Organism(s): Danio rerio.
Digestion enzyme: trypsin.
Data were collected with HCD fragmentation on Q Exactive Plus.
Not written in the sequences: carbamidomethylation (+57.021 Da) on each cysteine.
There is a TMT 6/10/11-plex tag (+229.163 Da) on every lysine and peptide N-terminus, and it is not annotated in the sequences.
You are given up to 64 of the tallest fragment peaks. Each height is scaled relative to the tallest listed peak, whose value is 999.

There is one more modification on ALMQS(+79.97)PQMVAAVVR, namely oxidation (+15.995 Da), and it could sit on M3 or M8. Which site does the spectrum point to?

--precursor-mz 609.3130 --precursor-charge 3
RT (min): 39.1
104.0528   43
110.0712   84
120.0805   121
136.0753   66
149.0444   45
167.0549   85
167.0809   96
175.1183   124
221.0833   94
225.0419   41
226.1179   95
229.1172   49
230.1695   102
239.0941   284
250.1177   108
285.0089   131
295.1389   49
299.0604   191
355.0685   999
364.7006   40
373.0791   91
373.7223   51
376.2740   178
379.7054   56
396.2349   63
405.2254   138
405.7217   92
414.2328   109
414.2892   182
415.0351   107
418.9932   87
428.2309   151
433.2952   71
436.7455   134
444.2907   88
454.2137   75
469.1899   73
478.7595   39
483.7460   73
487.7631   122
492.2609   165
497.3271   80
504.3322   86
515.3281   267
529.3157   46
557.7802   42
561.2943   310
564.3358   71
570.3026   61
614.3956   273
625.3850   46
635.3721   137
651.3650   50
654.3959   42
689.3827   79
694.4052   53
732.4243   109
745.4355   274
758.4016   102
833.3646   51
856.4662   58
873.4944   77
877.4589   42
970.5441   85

The modification is placed on M3, which gives ALM(+15.99)QS(+79.97)PQMVAAVVR. Checked against b4 at 689.3827, y7 at 745.4355 and y9 at 970.5441: M3 fits, no fit for M8.

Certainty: 0.99
Interpreted peaks:
immonium M: 104.0528
y1: 175.1183
tag ion: 230.1695
b2: 414.2892
y4: 444.2907
b3-CH4SO: 497.3271
y5: 515.3281
y6: 614.3956
b4-CH4SO: 625.3850
b4: 689.3827
y7: 745.4355
b5-H3PO4: 758.4016
y8-NH3: 856.4662
y8: 873.4944
y9: 970.5441